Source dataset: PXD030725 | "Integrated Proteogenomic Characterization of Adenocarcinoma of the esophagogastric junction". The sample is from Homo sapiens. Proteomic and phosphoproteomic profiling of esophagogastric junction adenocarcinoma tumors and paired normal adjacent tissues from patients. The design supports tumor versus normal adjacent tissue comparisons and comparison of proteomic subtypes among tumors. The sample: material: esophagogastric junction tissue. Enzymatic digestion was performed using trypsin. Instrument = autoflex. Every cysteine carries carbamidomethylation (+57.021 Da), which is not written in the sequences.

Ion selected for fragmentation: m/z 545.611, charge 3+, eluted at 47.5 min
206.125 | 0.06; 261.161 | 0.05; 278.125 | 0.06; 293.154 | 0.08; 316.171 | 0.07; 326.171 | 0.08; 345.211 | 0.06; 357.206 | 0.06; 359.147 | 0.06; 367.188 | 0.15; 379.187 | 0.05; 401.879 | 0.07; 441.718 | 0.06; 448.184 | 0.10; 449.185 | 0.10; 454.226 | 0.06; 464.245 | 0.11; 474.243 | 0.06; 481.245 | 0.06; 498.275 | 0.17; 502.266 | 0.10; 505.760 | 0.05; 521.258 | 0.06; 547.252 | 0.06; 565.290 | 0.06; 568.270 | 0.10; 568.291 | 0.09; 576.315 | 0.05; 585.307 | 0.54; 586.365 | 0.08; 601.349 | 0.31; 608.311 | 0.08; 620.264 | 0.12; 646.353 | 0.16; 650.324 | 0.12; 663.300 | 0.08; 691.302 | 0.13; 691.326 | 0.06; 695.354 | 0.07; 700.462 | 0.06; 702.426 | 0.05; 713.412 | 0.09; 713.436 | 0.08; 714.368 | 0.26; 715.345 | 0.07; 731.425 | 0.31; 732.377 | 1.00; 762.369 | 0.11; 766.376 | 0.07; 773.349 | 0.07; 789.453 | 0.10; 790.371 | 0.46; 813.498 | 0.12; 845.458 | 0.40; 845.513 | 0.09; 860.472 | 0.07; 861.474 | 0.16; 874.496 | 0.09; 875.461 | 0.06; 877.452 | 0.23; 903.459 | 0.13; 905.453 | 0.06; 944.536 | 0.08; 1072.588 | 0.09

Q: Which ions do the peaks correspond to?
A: 206.125 y3 2+ +HVR | 498.275 y4 +S | 585.307 y5 +S | 293.154 y5 2+ | 732.377 y6 +F | 845.458 y7 +L | 944.536 y8 +V | 1072.588 y10 +GA | 620.264 b6 | 691.302 b7 +A | 790.371 b8 +V | 903.459 b9 +L | 481.245 y4-NH3 | 714.368 y6-H2O | 715.345 y6-NH3 | 773.349 b8-NH3 | 875.461 a9 | 261.161 int LF

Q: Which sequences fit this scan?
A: DKDGFGAVLFSSHVR (prob. 0.99)

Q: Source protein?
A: Unconventional myosin-Ig (MYO1G, B0I1T2), residues 862 to 876.

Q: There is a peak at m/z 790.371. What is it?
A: What appears at m/z 790.371 is b8, namely the first 8 residues (DKDGFGAV), charge 1+.

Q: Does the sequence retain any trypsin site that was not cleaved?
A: Cleavage was missed after K2, for a total of 1.